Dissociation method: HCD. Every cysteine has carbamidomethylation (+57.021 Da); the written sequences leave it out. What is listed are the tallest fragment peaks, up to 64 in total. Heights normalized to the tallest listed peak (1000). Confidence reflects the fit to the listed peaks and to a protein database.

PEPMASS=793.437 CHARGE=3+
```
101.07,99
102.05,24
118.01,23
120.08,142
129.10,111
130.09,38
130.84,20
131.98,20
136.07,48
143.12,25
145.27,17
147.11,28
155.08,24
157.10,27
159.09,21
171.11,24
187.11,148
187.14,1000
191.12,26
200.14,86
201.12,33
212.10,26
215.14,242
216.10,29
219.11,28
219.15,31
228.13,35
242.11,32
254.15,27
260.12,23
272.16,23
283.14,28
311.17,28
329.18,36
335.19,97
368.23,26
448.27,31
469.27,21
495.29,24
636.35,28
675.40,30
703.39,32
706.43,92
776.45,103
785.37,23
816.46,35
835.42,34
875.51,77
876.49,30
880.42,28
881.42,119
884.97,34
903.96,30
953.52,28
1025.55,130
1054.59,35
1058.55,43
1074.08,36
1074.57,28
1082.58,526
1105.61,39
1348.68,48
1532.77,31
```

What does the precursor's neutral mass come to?
It is 2377.289 Da, since (m/z − 1.00728) × 3 gives that value.

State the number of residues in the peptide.
23 residues in total.

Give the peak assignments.
  102.05 Imm-E
  129.10 y1-H2O+
  130.09 y1-NH3+
  143.12 int. LG-CO
  147.11 y1+
  155.08 int. GP
  171.11 int. LG
  187.14 a2+
  200.14 int. LN-CO
  201.12 int. VT
  212.10 int. GGP
  215.14 b2+
  216.10 int. TN
  228.13 int. LN
  254.15 b3-H2O+
  272.16 b3+
  283.14 int. GGPA
  311.17 b4-H2O+
  329.18 b4+
  335.19 y3+
  448.27 y4+
  675.40 y6+
  776.45 y7+
  835.42 y15++
  875.51 y8+
  884.97 y16++
  1025.55 y19++
  1074.08 y21-NH3++
  1082.58 y21++
  1105.61 y10+
  1348.68 y12+

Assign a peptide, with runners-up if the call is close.
* TLGGPAIVHALNETEVTNIITSK (very strong, 99%)